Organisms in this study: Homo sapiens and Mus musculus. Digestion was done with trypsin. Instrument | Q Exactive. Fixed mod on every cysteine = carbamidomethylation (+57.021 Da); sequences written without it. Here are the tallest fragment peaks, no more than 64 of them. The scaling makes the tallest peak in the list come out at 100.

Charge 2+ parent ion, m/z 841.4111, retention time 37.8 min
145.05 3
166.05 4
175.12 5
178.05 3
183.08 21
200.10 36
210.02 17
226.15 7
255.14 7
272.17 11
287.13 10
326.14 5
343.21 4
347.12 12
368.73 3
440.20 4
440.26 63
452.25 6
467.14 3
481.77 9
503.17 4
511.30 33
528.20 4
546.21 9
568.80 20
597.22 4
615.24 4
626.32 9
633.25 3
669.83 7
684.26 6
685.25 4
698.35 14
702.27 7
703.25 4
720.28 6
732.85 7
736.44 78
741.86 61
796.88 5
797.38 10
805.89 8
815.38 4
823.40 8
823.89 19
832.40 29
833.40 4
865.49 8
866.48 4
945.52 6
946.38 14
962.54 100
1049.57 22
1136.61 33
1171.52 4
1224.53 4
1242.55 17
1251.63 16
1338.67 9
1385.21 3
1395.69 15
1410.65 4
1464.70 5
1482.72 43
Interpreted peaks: 175.12: y1+ | 272.17: y2+ | 343.21: y3+ | 440.26: y4+ | 511.30: y5+ | 736.44: y7+ | 865.49: y8+ | 962.54: y9+ | 481.77: y9++ | 1049.57: y10+ | 1136.61: y11+ | 568.80: y11++ | 1251.63: y12+ | 626.32: y12++ | 1338.67: y13+ | 669.83: y13++ | 1395.69: y14+ | 698.35: y14++ | 1482.72: y15+ | 741.86: y15++ | 805.89: y16++ | 200.10: b2+ | 287.13: b3+ | 546.21: b6+ | 633.25: b7+ | 720.28: b8+ | 946.38: b10+ | 1171.52: b12+ | 1242.55: b13+ | 1410.65: b15+ | 255.14: y2-NH3+ | 945.52: y9-NH3+ | 1464.70: y15-H2O+ | 732.85: y15-H2O++ | 796.88: y16-H2O++ | 797.38: y16-NH3++ | 183.08: b2-NH3+ | 326.14: b4-H2O+ | 528.20: b6-H2O+ | 615.24: b7-H2O+ | 702.27: b8-H2O+ | 703.25: b8-NH3+ | 832.40: precursor-H2O++ | 226.15: int(PK) | 347.12: int(SGSD) | 452.25: int(PEPK)
Best hit: AQSGSDSSPEPKAPAPR
Confidence: firm, 99%
Mods: none
Elemental formula: C69H112N22O27
Calculated mass: 1680.8067 Da
From protein: Serine/arginine repetitive matrix protein 2 (SRRM2, Q9UQ35)
Protein's organism: Homo sapiens
Order not fixed by the main ion series: P11-K12